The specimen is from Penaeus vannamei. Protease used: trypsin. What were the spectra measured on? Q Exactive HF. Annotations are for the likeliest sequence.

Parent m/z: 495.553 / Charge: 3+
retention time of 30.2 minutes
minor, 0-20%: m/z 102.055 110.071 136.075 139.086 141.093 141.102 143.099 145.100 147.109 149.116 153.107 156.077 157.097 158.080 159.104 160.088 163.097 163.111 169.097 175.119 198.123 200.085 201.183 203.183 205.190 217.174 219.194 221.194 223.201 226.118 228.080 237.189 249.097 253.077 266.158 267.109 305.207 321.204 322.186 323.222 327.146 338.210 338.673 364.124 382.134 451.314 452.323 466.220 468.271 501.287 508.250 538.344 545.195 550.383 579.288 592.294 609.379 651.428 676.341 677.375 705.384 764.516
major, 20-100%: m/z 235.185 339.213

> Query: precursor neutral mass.
From (m/z − 1.00728) × 3 we get 1483.637 Da.

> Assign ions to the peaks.
a1 102.055
imm. H 110.071
imm. Y 136.075
y1 175.119
y3²⁺ 226.118
b2-H2O 249.097
b2 267.109
y2 322.186
y6²⁺ 338.673
b3-H2O 364.124
b3 382.134
y4 508.250
b4 545.195
y5 579.288
y6 676.341

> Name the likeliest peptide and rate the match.
EHDYYTPAGEFR, probability 0.99

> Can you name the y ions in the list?
y1, y2, y3, y4, y5 and y6.

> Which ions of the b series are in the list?
b2, b3 and b4.

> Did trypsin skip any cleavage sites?
The peptide contains none.

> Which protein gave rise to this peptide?
Dolichyl-diphosphooligosaccharide--protein glycosyltransferase subunit STT3A (C7M84_023176, A0A3R7QMB5), residues 620 to 631.